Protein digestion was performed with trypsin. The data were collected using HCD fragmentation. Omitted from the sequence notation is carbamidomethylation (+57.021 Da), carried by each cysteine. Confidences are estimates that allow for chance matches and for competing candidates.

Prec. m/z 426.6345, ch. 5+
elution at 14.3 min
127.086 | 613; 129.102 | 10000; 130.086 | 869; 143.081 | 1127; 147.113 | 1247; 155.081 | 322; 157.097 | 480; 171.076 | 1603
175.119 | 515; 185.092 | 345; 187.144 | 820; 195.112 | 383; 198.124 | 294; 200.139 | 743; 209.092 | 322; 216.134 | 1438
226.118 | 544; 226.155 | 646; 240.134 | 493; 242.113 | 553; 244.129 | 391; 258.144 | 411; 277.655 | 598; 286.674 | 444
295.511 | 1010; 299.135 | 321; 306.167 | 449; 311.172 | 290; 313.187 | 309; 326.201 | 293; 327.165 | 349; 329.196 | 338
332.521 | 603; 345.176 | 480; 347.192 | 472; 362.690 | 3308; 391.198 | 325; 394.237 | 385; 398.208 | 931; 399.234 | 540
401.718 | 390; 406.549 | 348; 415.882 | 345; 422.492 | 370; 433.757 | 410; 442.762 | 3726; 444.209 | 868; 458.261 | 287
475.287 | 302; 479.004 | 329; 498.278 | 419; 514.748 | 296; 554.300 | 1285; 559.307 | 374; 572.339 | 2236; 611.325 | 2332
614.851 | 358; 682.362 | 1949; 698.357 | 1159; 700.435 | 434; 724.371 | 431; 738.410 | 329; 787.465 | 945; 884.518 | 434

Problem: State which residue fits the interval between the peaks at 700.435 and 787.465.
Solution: Peak-to-peak difference 87.030; matches serine (S), residue mass 87.032.

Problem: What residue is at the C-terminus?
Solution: K, lysine.

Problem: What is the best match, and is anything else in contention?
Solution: AKEDDKTLSKEPSKPKAEK - 0.99

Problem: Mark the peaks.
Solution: {"129.10": "y1-H2O", "130.09": "y1-NH3", "147.11": "y1", "200.14": "b2", "258.14": "y2-H2O", "286.67": "y5^2", "295.51": "y8^3", "311.17": "b3-H2O", "313.19": "internal PSK", "327.17": "internal DKT-H2O", "345.18": "internal DKT", "347.19": "y3", "394.24": "y7^2", "415.88": "b11^3", "433.76": "y8-H2O^2", "442.76": "y8^2", "444.21": "b4", "458.26": "y4-NH3", "475.29": "y4", "498.28": "y9-H2O^2", "572.34": "y5", "614.85": "y11^2", "700.44": "y6", "787.47": "y7", "884.52": "y8"}

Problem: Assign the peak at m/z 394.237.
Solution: mz=394.237; ion=y7^2; description=the last 7 residues (SKPKAEK), charge 2+

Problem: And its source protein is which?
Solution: Neurofilament heavy polypeptide (NEFH, P12036), residues 975 to 993.